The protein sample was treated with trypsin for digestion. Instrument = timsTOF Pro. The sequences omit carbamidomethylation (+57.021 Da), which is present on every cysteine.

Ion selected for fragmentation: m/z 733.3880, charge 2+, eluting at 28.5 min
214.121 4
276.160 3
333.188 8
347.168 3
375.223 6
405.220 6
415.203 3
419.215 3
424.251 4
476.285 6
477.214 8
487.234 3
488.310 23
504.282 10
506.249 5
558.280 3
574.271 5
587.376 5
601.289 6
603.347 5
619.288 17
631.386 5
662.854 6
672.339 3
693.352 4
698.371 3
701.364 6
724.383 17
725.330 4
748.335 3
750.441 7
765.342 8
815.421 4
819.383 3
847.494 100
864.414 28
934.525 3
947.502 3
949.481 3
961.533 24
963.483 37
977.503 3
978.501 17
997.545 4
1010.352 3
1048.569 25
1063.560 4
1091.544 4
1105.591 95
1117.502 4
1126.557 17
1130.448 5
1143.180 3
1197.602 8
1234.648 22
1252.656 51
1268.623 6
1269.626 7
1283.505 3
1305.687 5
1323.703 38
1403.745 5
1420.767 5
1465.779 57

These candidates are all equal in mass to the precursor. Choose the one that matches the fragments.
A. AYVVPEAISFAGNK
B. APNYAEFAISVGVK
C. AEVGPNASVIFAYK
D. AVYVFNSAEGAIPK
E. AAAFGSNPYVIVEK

Option E. Matched b and y ions: 0 for A, 0 for B, 0 for C, 0 for D and 15 for E.

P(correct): 0.99
Annotation:
y2 276.160
y3 375.223
y4 488.310
y5 587.376
y6 750.441
y7 847.494
y7²⁺ 424.251
y8 961.533
y9 1048.569
y10 1105.591
y11 1252.656
y12 1323.703
b3 214.121
b7 619.288
b11 1091.544
y11-H2O 1234.648
y12-H2O 1305.687
b6-H2O 487.234
a11 1063.560
p-H2O²⁺ 724.383
p 1465.779
Likely also present: VVAAYVVDDLM[+15.9949]QK, charge 2, m/z 733.88; its peaks: b5 504.282, b6 603.347, y6 765.342, y7 864.414, y8 963.483, y11 1268.623